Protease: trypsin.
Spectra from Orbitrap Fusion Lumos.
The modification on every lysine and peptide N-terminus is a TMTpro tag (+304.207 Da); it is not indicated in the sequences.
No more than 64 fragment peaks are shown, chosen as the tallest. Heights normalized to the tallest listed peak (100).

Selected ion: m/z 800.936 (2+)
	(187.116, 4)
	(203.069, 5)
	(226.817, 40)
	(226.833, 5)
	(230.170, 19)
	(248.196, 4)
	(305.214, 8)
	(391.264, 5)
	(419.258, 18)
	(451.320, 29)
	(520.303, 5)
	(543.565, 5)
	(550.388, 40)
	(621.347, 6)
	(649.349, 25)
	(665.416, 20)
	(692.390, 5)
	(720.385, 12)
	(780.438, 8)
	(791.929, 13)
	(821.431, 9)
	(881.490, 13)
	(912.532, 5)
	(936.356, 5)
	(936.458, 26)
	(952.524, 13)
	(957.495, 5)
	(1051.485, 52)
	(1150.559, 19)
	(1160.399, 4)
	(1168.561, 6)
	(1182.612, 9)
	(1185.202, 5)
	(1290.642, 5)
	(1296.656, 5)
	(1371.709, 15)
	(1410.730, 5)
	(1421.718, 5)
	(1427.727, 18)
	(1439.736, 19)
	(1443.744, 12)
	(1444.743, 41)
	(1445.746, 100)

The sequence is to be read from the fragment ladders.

Precursor neutral mass is 1599.857 Da (m/z 800.936, charge state 2+).

y series, C-terminal residue first, counted from water plus a proton (19.018):
y1 451.320: +432.302 = K(+304.21)
y2 550.388: +99.068 = V
y3 665.416: +115.028 = D
y4 780.438: +115.022 = D
y5 881.490: +101.052 = T
y6 952.524: +71.034 = A
y8 1182.612: +230.088 = perhaps E + T (order unknown)
Delta mass, final y ion to intact peptide (MH+): 418.25 = N with the terminal +304.21

From a start of one proton (1.007), the b ions read from the N-terminal end:
b1 419.258: +418.251 = N with the terminal +304.21
b2 520.303: +101.045 = T
b3 649.349: +129.046 = E
b4 720.385: +71.036 = A
b5 821.431: +101.046 = T
b6 936.458: +115.027 = D
b7 1051.485: +115.027 = D
b8 1150.559: +99.074 = V
The whole peptide (MH+ - H2O) lies 432.30 above the last b ion, matching K(+304.21)

The matched peptide reads NTEATDDVK and has a calculated mass of 1599.860 Da.

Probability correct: 99%
Fragment annotation: whole tag 305.214; a1 391.264; b1 419.258; y1 451.320; b2 520.303; y2 550.388; a3 621.347; b3 649.349; y3 665.416; a4 692.390; b4 720.385; y4 780.438; parent-H2O++ 791.929; b5 821.431; y5 881.490; b6 936.458; y6 952.524; b7 1051.485; b8 1150.559; y8 1182.612